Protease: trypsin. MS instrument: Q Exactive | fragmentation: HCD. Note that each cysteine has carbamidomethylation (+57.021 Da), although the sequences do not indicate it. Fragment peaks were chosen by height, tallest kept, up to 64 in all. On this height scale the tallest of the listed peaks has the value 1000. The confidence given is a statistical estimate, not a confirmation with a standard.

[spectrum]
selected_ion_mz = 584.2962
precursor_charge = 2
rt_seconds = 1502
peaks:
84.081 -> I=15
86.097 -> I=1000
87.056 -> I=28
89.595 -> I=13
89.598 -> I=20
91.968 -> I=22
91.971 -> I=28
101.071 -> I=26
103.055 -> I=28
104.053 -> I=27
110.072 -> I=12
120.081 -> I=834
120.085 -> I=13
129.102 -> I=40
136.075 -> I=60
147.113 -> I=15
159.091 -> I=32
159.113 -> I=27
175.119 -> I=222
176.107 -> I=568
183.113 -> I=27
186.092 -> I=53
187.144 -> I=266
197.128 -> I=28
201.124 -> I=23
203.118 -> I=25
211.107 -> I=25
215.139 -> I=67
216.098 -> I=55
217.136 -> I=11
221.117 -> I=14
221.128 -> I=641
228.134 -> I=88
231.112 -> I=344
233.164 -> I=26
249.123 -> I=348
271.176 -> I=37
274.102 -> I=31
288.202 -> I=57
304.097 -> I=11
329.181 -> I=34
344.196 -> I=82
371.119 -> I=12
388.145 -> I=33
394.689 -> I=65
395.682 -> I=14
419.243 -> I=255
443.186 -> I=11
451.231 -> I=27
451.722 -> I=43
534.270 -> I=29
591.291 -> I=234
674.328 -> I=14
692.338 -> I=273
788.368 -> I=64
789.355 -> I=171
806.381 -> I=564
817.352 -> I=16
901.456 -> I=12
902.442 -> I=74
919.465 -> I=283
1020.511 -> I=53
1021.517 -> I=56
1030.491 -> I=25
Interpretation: FTINTGDMIR 99%
PTMs: none
Formula: C50H82N14O16S
Theoretical neutral mass: 1166.5754 Da
Mass error: +2.1 ppm
Share of listed intensity explained: 84%
Bonds covered: 9 of 9
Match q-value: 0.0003
Observed mass: 1166.578 Da
Residues the ladder does not order: none
Explained peaks:
imm. L/I 86.097
imm. N 87.056
imm. M 104.053
imm. F 120.081
y1 175.119
TI-CO internal 187.144
TI-H2O internal 197.128
TI internal 215.139
NT internal 216.098
a2 221.128
IN internal 228.134
b2-H2O 231.112
b2 249.123
y2-NH3 271.176
TGD internal 274.102
y2 288.202
GDM internal 304.097
TIN internal 329.181
b3-H2O 344.196
NTGD internal 388.145
y7-H2O++ 394.689
y3 419.243
y8-H2O++ 451.231
y8-NH3++ 451.722
y4 534.270
y5 591.291
y6-H2O 674.328
y6 692.338
y7-H2O 788.368
y7-NH3 789.355
y7 806.381
y8-H2O 901.456
y8-NH3 902.442
y8 919.465
y9 1020.511
y9 M+1 1021.517